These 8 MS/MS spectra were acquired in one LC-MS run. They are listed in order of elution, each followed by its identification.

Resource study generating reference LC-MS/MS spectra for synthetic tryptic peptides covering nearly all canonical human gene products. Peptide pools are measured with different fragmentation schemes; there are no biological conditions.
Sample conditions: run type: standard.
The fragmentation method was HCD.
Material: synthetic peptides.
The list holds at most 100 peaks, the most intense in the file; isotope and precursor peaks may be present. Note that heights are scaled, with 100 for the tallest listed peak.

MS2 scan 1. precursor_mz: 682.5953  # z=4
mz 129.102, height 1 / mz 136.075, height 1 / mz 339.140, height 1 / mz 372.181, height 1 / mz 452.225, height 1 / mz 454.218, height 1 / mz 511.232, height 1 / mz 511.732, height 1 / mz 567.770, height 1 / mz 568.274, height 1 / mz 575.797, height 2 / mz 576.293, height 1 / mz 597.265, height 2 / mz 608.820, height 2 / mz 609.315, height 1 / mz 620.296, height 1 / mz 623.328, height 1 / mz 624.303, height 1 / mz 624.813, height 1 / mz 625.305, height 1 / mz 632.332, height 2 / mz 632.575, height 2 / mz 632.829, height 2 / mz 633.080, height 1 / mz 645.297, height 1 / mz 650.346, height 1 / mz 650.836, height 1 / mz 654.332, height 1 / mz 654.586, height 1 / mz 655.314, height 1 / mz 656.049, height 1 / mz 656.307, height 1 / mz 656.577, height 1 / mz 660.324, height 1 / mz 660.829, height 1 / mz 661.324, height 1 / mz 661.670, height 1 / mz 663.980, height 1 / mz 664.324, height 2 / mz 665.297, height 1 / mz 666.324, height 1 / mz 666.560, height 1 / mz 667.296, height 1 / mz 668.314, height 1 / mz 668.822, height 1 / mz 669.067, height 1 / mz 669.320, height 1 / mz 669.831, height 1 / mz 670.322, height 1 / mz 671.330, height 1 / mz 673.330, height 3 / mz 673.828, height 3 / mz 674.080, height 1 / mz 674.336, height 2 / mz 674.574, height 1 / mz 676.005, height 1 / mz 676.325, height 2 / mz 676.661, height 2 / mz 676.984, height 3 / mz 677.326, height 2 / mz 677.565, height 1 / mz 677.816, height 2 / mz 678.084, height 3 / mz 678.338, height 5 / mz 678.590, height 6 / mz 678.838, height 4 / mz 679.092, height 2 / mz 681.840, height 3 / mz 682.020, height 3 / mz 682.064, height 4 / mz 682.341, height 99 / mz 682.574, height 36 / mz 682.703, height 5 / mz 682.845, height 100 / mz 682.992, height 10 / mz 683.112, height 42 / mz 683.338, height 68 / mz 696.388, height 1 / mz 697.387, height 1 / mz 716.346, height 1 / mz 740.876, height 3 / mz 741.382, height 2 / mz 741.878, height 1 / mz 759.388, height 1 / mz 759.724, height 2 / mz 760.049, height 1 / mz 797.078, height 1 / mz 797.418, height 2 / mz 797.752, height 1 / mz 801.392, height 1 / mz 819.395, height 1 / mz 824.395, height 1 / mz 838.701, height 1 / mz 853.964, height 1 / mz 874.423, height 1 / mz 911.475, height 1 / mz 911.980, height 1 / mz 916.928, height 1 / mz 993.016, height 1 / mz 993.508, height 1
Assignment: NSHIPGHYDLLPVRQSPANGPSQDK, probability 0.90
Modifications: none | Precursor neutral mass: 2726.352 Da
Peak labels: 129.102 y1-H2O | 136.075 imm. Y | 339.140 b3 | 372.181 b7 2+ | 452.225 b4 | 511.232 b9 2+ | 511.732 b9 2+ iso1 | 567.770 b10 2+ | 568.274 b10 2+ iso1 | 624.303 b11 2+ | 661.670 b18 3+ | 664.324 b12-NH3 2+ | 678.084 parent-H2O 4+ | 678.338 parent-NH3 4+ | 678.590 parent-NH3 4+ iso1 | 678.838 parent-NH3 4+ iso2 | 679.092 parent-NH3 4+ iso3 | 740.876 y14 2+ | 741.382 y14 2+ iso1 | 741.878 y14 2+ iso2 | 759.388 y21 3+ | 759.724 y21 3+ iso1 | 797.078 y22 3+ | 797.418 y15 2+ | 853.964 y16 2+ | 911.475 y17 2+ | 911.980 y17 2+ iso1 | 993.016 y18 2+

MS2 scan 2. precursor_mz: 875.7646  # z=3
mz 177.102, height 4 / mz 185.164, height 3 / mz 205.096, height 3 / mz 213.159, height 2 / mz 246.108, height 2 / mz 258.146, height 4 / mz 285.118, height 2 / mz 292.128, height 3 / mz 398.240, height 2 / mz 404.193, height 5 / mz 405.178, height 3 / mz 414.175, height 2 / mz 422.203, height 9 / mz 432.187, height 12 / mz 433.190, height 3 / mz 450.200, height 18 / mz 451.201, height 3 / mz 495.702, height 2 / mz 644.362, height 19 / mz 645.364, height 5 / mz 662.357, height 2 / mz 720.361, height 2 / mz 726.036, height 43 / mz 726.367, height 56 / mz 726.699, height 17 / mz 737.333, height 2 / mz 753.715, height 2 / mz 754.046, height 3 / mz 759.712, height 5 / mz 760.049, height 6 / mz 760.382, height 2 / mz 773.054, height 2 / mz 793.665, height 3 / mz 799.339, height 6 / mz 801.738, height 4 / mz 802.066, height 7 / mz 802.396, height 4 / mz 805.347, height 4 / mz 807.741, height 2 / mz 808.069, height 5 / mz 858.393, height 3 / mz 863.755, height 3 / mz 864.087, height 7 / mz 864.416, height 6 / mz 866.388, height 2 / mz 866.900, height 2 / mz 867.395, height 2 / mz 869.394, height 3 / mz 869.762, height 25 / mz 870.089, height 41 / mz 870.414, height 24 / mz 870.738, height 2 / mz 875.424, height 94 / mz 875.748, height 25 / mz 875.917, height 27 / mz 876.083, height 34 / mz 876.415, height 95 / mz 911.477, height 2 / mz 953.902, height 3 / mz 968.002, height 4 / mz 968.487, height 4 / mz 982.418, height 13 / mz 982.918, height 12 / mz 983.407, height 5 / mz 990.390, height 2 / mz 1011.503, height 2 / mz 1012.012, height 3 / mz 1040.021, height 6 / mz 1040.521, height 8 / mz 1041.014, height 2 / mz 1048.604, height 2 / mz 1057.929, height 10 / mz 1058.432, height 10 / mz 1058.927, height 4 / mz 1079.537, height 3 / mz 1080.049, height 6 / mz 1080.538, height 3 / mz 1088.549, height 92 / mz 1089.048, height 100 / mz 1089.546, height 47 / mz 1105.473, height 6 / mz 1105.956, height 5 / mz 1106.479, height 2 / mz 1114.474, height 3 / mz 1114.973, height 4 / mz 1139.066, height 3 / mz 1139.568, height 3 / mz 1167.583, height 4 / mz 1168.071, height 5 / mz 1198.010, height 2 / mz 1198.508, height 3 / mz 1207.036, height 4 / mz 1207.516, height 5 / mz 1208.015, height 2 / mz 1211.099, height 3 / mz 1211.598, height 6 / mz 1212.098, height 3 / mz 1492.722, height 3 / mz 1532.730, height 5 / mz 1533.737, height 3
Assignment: GFSGTPGSNENSTQNVYKIPPTTTK, probability 0.99
Modifications: none | Precursor neutral mass: 2624.272 Da
Peak labels: 177.102 a2 | 205.096 b2 | 246.108 int SGT | 292.128 b3 | 422.203 a5 | 432.187 b5-H2O | 433.190 b5-H2O iso1 | 450.200 b5 | 451.201 b5 iso1 | 644.362 y6 | 645.364 y6 iso1 | 805.347 b9 | 869.762 parent-H2O 3+ | 870.089 parent-H2O 3+ iso1 | 968.002 y17 2+ | 1011.503 y18 2+ | 1012.012 y18 2+ iso1 | 1040.021 y19 2+ | 1040.521 y19 2+ iso1 | 1041.014 y19 2+ iso2 | 1048.604 y9 | 1079.537 y20-H2O 2+ | 1080.049 y20-NH3 2+ | 1088.549 y20 2+ | 1089.048 y20 2+ iso1 | 1089.546 y20 2+ iso2 | 1139.066 y21 2+ | 1139.568 y21 2+ iso1 | 1167.583 y22 2+ | 1211.099 y23 2+ | 1211.598 y23 2+ iso1 | 1212.098 y23 2+ iso2

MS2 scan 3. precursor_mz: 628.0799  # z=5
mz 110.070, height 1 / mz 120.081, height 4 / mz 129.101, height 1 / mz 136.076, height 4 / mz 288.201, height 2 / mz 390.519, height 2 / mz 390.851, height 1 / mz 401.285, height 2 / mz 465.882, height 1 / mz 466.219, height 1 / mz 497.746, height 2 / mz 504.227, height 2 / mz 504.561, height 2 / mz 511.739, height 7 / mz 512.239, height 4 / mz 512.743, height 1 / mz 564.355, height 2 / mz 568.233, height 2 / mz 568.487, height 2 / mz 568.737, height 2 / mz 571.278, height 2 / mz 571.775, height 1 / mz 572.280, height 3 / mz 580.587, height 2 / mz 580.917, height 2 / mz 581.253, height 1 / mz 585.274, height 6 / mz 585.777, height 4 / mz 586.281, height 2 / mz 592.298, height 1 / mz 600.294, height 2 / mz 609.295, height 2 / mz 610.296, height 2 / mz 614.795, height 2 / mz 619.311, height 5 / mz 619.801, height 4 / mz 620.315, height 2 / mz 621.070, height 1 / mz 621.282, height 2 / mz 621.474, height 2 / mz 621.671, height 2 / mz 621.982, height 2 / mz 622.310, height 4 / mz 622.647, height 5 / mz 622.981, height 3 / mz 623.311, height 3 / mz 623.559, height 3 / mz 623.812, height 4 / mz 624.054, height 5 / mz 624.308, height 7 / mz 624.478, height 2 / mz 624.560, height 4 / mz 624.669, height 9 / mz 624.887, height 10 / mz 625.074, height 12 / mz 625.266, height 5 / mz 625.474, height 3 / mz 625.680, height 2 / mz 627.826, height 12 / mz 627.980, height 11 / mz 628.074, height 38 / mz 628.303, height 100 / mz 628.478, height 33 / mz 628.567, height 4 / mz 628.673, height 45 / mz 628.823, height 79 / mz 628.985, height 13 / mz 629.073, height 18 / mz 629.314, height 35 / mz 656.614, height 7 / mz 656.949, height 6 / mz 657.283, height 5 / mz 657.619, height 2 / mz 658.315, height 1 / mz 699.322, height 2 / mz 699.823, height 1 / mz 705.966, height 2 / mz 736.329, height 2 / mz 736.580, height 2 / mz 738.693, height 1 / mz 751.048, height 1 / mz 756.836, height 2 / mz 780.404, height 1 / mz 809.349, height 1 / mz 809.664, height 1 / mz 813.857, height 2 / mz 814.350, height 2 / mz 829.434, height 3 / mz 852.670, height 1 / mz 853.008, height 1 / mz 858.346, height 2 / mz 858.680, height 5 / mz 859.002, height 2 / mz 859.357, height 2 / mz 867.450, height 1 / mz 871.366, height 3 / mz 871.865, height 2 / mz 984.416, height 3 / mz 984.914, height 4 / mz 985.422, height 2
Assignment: GHC[+57.0215]FRINHFPEDNDYDHDSSEYLLR, probability 0.99
Modifications: carbamidomethylation on C3 | Precursor neutral mass: 3135.363 Da
Peak labels: 110.070 imm. H | 120.081 imm. F | 136.076 imm. Y | 288.201 y2 | 390.519 b9 3+ | 390.851 b9 3+ iso1 | 401.285 y3 | 465.882 b11 3+ | 466.219 b11 3+ iso1 | 504.227 b12 3+ | 504.561 b12 3+ iso1 | 511.739 b8 2+ | 512.239 b8 2+ iso1 | 512.743 b8 2+ iso2 | 564.355 y4 | 580.587 b14 3+ | 580.917 b14 3+ iso1 | 581.253 b14 3+ iso2 | 585.274 b9 2+ | 585.777 b9 2+ iso1 | 586.281 b9 2+ iso2 | 624.478 parent-H2O 5+ | 624.669 parent-NH3 5+ | 628.074 parent 5+ | 656.614 y16 3+ | 656.949 y16 3+ iso1 | 657.283 y16 3+ iso2 | 657.619 y16 3+ iso3 | 699.322 y11 2+ | 699.823 y11 2+ iso1 | 756.836 y12 2+ | 813.857 y13 2+ | 858.346 b21 3+ | 858.680 b21 3+ iso1 | 867.450 y7 | 871.366 y14 2+ | 871.865 y14 2+ iso1 | 984.416 y16 2+ | 984.914 y16 2+ iso1 | 985.422 y16 2+ iso2

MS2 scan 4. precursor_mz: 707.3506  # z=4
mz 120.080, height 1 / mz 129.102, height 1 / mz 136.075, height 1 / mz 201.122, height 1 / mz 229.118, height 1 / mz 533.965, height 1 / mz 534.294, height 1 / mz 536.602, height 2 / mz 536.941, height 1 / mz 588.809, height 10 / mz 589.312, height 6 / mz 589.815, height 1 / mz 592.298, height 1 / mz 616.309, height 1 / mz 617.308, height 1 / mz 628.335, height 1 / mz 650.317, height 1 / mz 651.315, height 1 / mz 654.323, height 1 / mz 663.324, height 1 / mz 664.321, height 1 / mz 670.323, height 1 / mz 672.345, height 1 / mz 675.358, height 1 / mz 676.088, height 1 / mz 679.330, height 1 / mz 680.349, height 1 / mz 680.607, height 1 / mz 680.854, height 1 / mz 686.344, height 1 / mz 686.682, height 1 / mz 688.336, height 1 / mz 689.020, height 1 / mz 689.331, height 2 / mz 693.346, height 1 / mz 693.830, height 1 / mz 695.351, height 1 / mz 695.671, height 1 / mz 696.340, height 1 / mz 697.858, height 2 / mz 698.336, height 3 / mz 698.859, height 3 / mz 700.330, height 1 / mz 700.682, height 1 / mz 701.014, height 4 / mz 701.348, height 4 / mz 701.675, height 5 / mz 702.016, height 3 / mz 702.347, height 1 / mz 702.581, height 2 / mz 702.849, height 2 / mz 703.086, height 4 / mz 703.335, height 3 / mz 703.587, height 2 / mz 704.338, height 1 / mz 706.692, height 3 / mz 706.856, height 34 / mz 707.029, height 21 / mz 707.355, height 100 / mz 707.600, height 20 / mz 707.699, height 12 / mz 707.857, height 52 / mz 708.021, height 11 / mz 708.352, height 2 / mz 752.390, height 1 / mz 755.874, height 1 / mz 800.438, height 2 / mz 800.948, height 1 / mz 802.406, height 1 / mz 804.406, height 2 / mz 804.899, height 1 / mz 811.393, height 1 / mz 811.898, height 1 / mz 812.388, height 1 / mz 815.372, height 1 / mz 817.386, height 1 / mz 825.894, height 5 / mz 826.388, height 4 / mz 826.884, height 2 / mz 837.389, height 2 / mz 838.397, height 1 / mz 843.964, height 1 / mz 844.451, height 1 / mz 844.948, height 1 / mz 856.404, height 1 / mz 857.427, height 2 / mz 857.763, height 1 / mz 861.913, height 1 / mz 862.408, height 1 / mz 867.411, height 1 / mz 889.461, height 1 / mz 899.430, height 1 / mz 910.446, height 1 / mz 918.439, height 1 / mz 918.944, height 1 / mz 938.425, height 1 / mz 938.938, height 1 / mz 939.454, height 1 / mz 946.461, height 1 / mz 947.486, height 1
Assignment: PC[+57.0215]SELLKYLTTNDDPPHTKPTENR, probability 0.90
Modifications: carbamidomethylation on C2 | Precursor neutral mass: 2825.373 Da
Peak labels: 136.075 imm. Y | 588.809 y10 2+ | 589.312 y10 2+ iso1 | 589.815 y10 2+ iso2 | 616.309 y5 | 700.330 b6 | 702.849 parent-H2O 4+ | 703.086 parent-NH3 4+ | 703.335 parent-NH3 4+ iso1 | 703.587 parent-NH3 4+ iso2 | 811.393 y14 2+ | 811.898 y14 2+ iso1 | 817.386 b14-NH3 2+ | 825.894 b14 2+ | 826.388 b14 2+ iso1 | 826.884 b14 2+ iso2 | 861.913 y15 2+ | 862.408 y15 2+ iso1 | 910.446 y23 3+ | 918.439 y16 2+ | 918.944 y16 2+ iso1

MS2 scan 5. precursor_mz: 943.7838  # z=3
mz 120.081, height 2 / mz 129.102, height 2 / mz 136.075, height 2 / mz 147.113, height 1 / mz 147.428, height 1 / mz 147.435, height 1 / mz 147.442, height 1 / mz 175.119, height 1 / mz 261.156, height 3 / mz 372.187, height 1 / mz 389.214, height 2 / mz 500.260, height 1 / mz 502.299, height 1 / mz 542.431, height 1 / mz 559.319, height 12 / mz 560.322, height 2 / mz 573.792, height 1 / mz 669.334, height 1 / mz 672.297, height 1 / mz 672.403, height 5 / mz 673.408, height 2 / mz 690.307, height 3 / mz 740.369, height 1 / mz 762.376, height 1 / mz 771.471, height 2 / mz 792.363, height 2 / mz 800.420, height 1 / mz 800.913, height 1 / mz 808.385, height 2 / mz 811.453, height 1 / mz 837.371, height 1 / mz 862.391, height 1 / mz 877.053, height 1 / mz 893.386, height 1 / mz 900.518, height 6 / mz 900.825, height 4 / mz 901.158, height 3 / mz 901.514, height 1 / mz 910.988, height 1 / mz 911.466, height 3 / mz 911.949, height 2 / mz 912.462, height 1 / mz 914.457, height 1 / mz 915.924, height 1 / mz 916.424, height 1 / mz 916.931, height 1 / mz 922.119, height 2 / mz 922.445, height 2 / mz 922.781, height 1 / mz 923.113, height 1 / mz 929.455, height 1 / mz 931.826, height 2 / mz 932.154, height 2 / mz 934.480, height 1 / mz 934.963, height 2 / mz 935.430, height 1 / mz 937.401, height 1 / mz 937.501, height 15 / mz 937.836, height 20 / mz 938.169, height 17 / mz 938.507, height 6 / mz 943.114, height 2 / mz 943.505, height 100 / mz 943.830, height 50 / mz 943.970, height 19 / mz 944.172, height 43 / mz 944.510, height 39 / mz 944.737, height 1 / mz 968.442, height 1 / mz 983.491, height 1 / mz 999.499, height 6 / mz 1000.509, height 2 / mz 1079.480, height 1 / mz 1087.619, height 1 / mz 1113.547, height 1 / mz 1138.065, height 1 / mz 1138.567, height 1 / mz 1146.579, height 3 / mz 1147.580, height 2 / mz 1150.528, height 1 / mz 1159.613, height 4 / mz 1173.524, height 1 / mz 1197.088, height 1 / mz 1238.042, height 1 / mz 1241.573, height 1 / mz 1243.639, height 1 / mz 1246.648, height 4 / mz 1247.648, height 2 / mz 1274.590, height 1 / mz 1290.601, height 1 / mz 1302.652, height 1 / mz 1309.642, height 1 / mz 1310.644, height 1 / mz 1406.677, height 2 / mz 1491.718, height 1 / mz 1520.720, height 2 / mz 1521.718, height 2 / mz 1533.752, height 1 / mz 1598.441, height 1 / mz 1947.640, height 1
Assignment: SSSGNKEPIVFYNC[+57.0215]SC[+57.0215]VEVIGLQNK, probability 0.90
Modifications: carbamidomethylation on C14 and carbamidomethylation on C16 | Precursor neutral mass: 2828.330 Da
Peak labels: 120.081 imm. F | 129.102 y1-H2O | 136.075 imm. Y | 147.113 y1 | 261.156 y2 | 372.187 y3-NH3 | 389.214 y3 | 500.260 b10 2+ | 502.299 y4 | 559.319 y5 | 560.322 y5 iso1 | 573.792 b11 2+ | 672.297 b7-H2O | 672.403 y6 | 673.408 y6 iso1 | 690.307 b7 | 771.471 y7 | 792.363 b14 2+ | 900.518 y8 | 901.514 y8 iso1 | 915.924 y15 2+ | 916.424 y15 2+ iso1 | 916.931 y15 2+ iso2 | 1079.480 b19 2+ | 1146.579 b11 | 1147.580 b11 iso1 | 1159.613 y10 | 1246.648 y11 | 1247.648 y11 iso1 | 1309.642 b12 | 1310.644 b12 iso1 | 1406.677 y12 | 1520.720 y13 | 1521.718 y13 iso1

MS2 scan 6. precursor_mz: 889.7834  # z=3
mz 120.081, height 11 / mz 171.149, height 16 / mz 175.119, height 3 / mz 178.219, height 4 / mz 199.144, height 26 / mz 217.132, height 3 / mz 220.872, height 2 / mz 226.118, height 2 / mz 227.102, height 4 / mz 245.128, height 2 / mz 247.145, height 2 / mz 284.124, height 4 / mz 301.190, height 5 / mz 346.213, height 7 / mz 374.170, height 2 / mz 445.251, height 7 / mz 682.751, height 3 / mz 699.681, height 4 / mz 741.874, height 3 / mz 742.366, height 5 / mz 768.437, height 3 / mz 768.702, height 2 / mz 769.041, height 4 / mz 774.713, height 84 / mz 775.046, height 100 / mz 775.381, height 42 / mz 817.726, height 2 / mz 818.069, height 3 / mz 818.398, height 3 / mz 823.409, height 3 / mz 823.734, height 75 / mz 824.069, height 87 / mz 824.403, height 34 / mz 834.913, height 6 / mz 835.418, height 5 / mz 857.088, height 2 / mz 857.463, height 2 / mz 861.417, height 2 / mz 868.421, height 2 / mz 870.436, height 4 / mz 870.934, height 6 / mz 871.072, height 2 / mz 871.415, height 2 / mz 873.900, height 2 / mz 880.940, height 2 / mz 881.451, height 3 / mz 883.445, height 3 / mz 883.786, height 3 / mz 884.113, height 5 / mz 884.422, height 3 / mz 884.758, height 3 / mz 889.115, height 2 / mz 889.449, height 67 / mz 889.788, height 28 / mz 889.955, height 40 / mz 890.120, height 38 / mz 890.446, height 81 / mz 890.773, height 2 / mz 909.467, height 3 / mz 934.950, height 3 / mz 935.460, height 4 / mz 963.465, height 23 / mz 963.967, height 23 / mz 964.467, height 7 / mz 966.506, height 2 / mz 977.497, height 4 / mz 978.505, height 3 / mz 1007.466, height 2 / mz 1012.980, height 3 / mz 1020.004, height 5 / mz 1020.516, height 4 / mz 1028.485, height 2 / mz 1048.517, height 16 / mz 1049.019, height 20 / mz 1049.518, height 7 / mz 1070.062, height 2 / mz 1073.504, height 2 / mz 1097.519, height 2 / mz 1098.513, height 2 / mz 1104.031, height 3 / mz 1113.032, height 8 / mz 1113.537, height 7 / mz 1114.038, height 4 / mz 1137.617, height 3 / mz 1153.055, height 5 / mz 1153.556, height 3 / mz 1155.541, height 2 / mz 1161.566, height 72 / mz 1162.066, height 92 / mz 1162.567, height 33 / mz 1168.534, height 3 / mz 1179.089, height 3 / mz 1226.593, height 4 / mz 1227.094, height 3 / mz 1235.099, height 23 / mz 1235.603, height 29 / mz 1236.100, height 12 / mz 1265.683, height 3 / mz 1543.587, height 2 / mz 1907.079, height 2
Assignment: VVFPEGLGEAWGHSSRTSPLDNVGR, probability 0.99
Modifications: none | Precursor neutral mass: 2666.328 Da
Peak labels: 120.081 imm. F | 171.149 a2 | 175.119 y1 | 199.144 b2 | 217.132 int FP-CO | 227.102 int PE | 245.128 int FP | 247.145 int VF | 284.124 int PEG | 346.213 b3 | 374.170 int FPE | 445.251 y4 | 741.874 y14 2+ | 774.713 y22 3+ | 775.046 y22 3+ iso1 | 775.381 y22 3+ iso2 | 823.734 y23 3+ | 824.069 y23 3+ iso1 | 824.403 y23 3+ iso2 | 834.913 y15 2+ | 835.418 y15 2+ iso1 | 870.436 y16 2+ | 870.934 y16 2+ iso1 | 934.950 y17 2+ | 935.460 y17 2+ iso1 | 963.465 y18 2+ | 963.967 y18 2+ iso1 | 964.467 y18 2+ iso2 | 1020.004 y19 2+ | 1048.517 y20 2+ | 1049.019 y20 2+ iso1 | 1049.518 y20 2+ iso2 | 1104.031 y21-H2O 2+ | 1113.032 y21 2+ | 1113.537 y21 2+ iso1 | 1114.038 y21 2+ iso2 | 1153.055 y22-NH3 2+ | 1153.556 y22-NH3 2+ iso1 | 1161.566 y22 2+ | 1162.066 y22 2+ iso1 | 1162.567 y22 2+ iso2 | 1226.593 y23-NH3 2+ | 1227.094 y23-NH3 2+ iso1 | 1235.099 y23 2+ | 1235.603 y23 2+ iso1 | 1236.100 y23 2+ iso2

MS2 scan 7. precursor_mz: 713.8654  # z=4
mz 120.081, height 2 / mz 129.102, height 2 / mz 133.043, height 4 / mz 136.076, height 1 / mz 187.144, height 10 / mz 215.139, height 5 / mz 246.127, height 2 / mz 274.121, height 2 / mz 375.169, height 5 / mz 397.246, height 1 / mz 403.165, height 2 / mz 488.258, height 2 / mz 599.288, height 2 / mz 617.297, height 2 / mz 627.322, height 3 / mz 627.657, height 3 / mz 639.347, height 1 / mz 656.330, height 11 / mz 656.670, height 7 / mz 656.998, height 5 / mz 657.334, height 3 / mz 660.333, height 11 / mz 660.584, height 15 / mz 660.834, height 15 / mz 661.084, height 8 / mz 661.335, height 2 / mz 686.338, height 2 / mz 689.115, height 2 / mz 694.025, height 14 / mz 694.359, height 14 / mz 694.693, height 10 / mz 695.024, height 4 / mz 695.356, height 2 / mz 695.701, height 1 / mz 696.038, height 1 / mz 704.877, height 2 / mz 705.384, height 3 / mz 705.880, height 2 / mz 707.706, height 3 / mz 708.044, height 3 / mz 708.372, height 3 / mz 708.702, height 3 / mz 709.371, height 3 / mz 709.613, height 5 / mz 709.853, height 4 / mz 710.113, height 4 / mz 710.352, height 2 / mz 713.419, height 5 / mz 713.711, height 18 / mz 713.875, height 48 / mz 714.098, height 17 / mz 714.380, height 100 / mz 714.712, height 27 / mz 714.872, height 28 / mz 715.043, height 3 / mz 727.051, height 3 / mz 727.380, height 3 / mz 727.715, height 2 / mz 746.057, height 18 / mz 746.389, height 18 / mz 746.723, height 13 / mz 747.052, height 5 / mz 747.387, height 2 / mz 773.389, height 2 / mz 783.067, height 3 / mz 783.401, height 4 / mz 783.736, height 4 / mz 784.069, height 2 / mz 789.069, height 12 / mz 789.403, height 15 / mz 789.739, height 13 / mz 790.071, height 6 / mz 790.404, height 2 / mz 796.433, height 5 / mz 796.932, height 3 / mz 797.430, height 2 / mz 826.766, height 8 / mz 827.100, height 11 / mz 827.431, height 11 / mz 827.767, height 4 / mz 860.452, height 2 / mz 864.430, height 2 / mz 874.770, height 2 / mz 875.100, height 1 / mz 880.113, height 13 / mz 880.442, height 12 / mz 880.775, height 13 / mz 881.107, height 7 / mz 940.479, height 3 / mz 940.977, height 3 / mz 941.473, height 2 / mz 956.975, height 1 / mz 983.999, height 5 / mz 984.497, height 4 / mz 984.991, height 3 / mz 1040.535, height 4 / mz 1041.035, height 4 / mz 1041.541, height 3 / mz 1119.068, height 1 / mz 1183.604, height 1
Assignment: TLC[+57.0215]LEGVLSC[+57.0215]QPHESLGEVIDRIAR, probability 0.90
Modifications: carbamidomethylation on C3 and carbamidomethylation on C10 | Precursor neutral mass: 2851.432 Da
Peak labels: 133.043 imm. C(cam) | 187.144 a2 | 215.139 b2 | 246.127 int LC[+57.0215]-CO | 274.121 int LC[+57.0215] | 375.169 b3 | 403.165 int C[+57.0215]LE | 488.258 b4 | 599.288 b5-H2O | 617.297 b5 | 627.322 y16 3+ | 627.657 y16 3+ iso1 | 656.330 y17 3+ | 656.670 y17 3+ iso1 | 656.998 y17 3+ iso2 | 657.334 y17 3+ iso3 | 660.333 y23 4+ | 660.584 y23 4+ iso1 | 660.834 y23 4+ iso2 | 661.084 y23 4+ iso3 | 694.025 y18 3+ | 694.359 y18 3+ iso1 | 694.693 y18 3+ iso2 | 695.024 y18 3+ iso3 | 709.613 parent-NH3 4+ | 727.051 y19 3+ | 727.380 y19 3+ iso1 | 727.715 y19 3+ iso2 | 746.057 y20 3+ | 746.389 y20 3+ iso1 | 746.723 y20 3+ iso2 | 747.052 y20 3+ iso3 | 773.389 b7 | 789.069 y21 3+ | 789.403 y21 3+ iso1 | 789.739 y21 3+ iso2 | 790.071 y21 3+ iso3 | 796.433 y14 2+ | 796.932 y14 2+ iso1 | 797.430 y14 2+ iso2 | 826.766 y22 3+ | 827.100 y22 3+ iso1 | 827.431 y22 3+ iso2 | 827.767 y22 3+ iso3 | 880.113 y23 3+ | 880.442 y23 3+ iso1 | 880.775 y23 3+ iso2 | 881.107 y23 3+ iso3 | 940.479 y16 2+ | 940.977 y16 2+ iso1 | 941.473 y16 2+ iso2 | 983.999 y17 2+ | 984.497 y17 2+ iso1 | 984.991 y17 2+ iso2 | 1040.535 y18 2+ | 1041.035 y18 2+ iso1 | 1041.541 y18 2+ iso2

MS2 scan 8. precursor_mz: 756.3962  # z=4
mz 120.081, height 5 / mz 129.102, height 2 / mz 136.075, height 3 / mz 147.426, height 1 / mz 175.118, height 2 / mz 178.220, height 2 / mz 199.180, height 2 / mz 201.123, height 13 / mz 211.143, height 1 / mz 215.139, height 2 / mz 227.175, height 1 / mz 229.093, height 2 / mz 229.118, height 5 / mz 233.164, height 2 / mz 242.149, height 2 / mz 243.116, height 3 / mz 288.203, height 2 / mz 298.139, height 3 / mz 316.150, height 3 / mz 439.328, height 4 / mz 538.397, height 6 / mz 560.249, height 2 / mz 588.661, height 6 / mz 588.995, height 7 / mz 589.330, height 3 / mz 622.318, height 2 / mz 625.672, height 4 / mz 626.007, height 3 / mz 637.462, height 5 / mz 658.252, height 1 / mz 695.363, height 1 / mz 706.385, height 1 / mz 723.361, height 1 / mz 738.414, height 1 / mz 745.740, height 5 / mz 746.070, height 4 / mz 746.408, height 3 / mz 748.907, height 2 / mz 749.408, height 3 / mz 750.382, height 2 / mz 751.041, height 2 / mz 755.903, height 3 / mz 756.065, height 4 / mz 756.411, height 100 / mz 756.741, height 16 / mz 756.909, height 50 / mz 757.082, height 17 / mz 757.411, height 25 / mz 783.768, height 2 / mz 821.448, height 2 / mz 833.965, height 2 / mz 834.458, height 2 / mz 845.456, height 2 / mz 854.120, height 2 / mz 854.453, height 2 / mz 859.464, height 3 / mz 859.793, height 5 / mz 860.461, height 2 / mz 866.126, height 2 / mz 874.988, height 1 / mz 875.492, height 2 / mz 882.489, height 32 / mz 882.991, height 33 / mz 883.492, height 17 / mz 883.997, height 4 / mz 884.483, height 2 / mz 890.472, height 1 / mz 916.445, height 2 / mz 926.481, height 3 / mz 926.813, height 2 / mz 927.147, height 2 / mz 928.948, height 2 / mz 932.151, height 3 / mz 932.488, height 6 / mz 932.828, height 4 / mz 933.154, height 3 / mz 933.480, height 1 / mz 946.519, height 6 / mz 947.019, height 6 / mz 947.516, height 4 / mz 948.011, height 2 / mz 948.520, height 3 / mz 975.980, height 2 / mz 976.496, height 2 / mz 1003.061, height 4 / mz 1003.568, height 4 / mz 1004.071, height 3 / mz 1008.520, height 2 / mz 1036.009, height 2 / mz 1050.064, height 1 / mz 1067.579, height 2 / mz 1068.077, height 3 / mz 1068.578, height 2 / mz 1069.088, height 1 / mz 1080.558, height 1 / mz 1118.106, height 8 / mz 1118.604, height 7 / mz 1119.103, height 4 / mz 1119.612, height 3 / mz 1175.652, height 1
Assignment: DLSMNNLTELQPGLFHHLRFLEELR, probability 0.99
Modifications: none | Precursor neutral mass: 3021.556 Da
Peak labels: 120.081 imm. F | 175.118 y1 | 201.123 a2 | 215.139 int LT | 229.093 int NN | 229.118 b2 | 242.149 int LQ | 288.203 y2 | 298.139 b3-H2O | 316.150 b3 | 588.661 y14 3+ | 588.995 y14 3+ iso1 | 589.330 y14 3+ iso2 | 658.252 b6-NH3 | 745.740 y18 3+ | 746.070 y18 3+ iso1 | 746.408 y18 3+ iso2 | 748.907 y11 2+ | 749.408 y11 2+ iso1 | 821.448 y20 3+ | 833.965 y13 2+ | 859.464 y21 3+ | 859.793 y21 3+ iso1 | 882.489 y14 2+ | 882.991 y14 2+ iso1 | 883.492 y14 2+ iso2 | 883.997 y14 2+ iso3 | 932.151 y23 3+ | 932.488 y23 3+ iso1 | 932.828 y23 3+ iso2 | 933.154 y23 3+ iso3 | 946.519 y15 2+ | 947.019 y15 2+ iso1 | 947.516 y15 2+ iso2 | 948.011 y15 2+ iso3 | 1003.061 y16 2+ | 1003.568 y16 2+ iso1 | 1004.071 y16 2+ iso2 | 1067.579 y17 2+ | 1068.077 y17 2+ iso1 | 1068.578 y17 2+ iso2 | 1069.088 y17 2+ iso3 | 1118.106 y18 2+ | 1118.604 y18 2+ iso1 | 1119.103 y18 2+ iso2 | 1119.612 y18 2+ iso3